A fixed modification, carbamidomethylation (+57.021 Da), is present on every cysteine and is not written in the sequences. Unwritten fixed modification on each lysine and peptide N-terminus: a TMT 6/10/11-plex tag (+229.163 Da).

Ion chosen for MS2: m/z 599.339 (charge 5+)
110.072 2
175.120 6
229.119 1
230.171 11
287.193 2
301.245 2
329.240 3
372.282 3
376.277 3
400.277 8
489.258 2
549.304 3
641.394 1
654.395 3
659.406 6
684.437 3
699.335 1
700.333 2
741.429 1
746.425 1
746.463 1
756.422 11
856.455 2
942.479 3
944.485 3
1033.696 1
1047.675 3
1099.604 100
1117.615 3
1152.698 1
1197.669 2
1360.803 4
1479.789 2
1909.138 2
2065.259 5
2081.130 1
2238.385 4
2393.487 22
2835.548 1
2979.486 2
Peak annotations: intact tag = 230.171, b(5) = 756.422, y(1) = 175.120, b(7) = 944.485, y(3) = 489.258, immonium H = 110.072, y(9) = 1479.789, b(4) = 641.394, y(14)^3 = 746.425
What it could be:
  APSRN[Deamidated]GMVLKPHFHKDWQR | strong, 85%
  other | very weak, 15%
Mods: deamidation on N5
Elemental formula: C127[13C]12H217N36[15N]3O32S
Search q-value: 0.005
Protein: Large ribosomal subunit protein eL13 (RPL13, P26373)
Protein positions: 2-20

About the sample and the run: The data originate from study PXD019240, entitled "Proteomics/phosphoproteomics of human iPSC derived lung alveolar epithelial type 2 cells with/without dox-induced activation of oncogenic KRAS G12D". Derived from Homo sapiens. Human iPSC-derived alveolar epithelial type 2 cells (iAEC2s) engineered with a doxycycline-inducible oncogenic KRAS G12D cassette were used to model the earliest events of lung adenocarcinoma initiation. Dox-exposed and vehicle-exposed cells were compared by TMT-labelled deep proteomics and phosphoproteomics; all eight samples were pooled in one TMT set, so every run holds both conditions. Tryptic digestion, TMT 10-plex labelling of eight samples, pooling, basic reversed-phase HPLC into 12 fractions; each fraction analysed directly for proteome and after phosphopeptide enrichment; HCD on Q Exactive HF-X; MaxQuant/Andromeda peak lists. The sample: strain: iPSC line with NKX2-1 GFP and SFTPC tdTomato reporters; material: iPSC-derived alveolar epithelial type 2 cells; genotype: doxycycline-inducible KRAS G12D in AAVS1; extract: whole proteome; tmt mix: doxycycline vs vehicle. Peptides were generated by digestion with trypsin. The instrument in this experiment was Q Exactive HF-X. Note that fragments of known charge are reported as if singly charged.